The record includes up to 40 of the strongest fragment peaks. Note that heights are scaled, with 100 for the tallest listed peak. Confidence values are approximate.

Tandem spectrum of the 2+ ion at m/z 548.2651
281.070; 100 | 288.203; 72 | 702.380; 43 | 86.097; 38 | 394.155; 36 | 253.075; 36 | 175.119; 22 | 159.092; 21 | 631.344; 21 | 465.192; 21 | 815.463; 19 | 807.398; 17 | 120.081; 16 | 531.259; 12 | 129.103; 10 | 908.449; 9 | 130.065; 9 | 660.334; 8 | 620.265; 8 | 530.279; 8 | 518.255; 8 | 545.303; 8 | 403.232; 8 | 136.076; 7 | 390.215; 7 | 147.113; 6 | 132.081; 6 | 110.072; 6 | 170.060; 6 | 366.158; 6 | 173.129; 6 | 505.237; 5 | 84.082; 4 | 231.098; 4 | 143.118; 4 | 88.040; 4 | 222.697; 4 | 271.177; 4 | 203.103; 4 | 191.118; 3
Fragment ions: 175.119 (y1 +R) | 288.203 (y2 +L) | 403.232 (y3 +D) | 518.255 (y4 +D) | 631.344 (y5 +L) | 702.380 (y6 +A) | 815.463 (y7 +L) | 281.070 (b2 +C[Pyro-carbamidomethyl]H) | 394.155 (b3 +L) | 465.192 (b4 +A) | 271.177 (y2-NH3) | 253.075 (a2) | 366.158 (a3) | 86.097 (imm(L/I)) | 88.040 (imm(D)) | 110.072 (imm(H))
Suggested sequence: C[Pyro-carbamidomethyl]HLALDDLR
ID confidence: 75%
Next best: anything else (confidence 25%)

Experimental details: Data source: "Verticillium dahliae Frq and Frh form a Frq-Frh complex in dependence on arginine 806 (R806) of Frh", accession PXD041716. In terms of species, the sample is from Verticillium dahliae JR2. Conditions of this sample: strain: JR2; material: mycelium; medium: simulated xylem medium; time: 2 days; extract: GFP pull-down eluate. The protease used was trypsin. The mass spectrometer was Q Exactive HF. Multiply charged fragments may be listed at their singly charged m/z, since the data were charge-deconvoluted.